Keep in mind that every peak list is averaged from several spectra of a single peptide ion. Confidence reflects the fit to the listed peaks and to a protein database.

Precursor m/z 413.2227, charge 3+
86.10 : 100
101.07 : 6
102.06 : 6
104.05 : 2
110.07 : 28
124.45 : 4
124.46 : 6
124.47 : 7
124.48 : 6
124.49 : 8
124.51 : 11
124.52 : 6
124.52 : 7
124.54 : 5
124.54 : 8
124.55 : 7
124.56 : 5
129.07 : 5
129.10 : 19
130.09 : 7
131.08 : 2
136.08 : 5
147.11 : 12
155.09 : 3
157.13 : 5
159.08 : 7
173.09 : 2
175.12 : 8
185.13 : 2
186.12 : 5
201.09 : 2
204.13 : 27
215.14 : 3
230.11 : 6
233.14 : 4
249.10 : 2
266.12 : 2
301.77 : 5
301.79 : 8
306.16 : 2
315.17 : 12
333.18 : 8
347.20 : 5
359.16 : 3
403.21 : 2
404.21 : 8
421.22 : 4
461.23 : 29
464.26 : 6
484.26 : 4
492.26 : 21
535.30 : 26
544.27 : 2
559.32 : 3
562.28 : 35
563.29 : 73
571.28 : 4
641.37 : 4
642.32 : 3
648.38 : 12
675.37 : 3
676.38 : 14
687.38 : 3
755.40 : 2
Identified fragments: imm. L/I (86.10), b5 (563.29), y6 (562.28), y5 (461.23), y2 (204.13), a5 (535.30), b4 (492.26), y1-18 (129.10), b6 (676.38), a6 (648.38), y1 (147.11), y3-18 (315.17), y4 (404.21), y3 (333.18), y1-17 (130.09), int. TG (159.08), int. TGA (230.11), imm. E (102.06), int. GA-28 (101.07), a4 (464.26), int. AI-28 (157.13), y2-18 (186.12), int. GA (129.07), imm. Y (136.08), b3 (421.22), int. IT (215.14), y7 (675.37), int. TGAE (359.16), int. AE (201.09), b3-18 (403.21), int. TG-28 (131.08), y6-18 (544.27), int. TA (173.09), int. AI (185.13)
Peptide matches:
* RYTAAITGAEGK	99%
Modified residues: none; Theoretical neutral mass: 1236.6463 Da; Bonds covered: 9 of 11; Taxon: Escherichia coli; Residues the ladder does not order: R1-T3

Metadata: The sample material stems from Escherichia coli. Fragmentation = HCD.